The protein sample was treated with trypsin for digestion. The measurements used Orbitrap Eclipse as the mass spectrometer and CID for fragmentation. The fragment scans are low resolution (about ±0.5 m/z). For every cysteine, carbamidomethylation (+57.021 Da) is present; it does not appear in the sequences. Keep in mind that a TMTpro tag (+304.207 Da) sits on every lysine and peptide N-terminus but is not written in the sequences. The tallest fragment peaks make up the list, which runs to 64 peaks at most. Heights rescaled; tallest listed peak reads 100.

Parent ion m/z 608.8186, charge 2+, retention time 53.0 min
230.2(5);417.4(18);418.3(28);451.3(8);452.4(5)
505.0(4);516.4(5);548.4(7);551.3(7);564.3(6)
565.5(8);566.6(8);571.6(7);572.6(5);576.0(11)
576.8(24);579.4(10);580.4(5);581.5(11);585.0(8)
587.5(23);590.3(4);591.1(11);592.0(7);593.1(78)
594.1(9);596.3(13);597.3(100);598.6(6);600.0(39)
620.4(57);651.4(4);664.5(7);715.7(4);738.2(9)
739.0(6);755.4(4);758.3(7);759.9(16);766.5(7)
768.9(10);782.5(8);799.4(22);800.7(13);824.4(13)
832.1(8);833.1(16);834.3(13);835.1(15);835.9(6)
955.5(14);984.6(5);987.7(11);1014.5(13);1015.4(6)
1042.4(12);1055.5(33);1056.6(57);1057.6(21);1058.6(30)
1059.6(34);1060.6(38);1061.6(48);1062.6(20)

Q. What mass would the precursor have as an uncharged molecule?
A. Computed: 1215.623 Da. Method: (m/z − 1.00728) × 2.

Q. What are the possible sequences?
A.
* ISDFGMSR - 95%

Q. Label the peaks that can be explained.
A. {"597.3": "y5", "620.4": "b3", "600.0": "prec-H2O^2+", "418.3": "b1", "799.4": "y7", "955.5": "b6", "824.4": "b5", "1014.5": "a7", "1042.4": "b7", "579.4": "y5-H2O"}

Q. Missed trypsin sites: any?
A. No missed sites.

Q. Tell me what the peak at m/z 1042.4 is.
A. m/z 1042.4 is assigned as b7, that is, the first 7 residues (ISDFGMS), charge 1+.

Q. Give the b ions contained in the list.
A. b1, b3, b5, b6 and b7.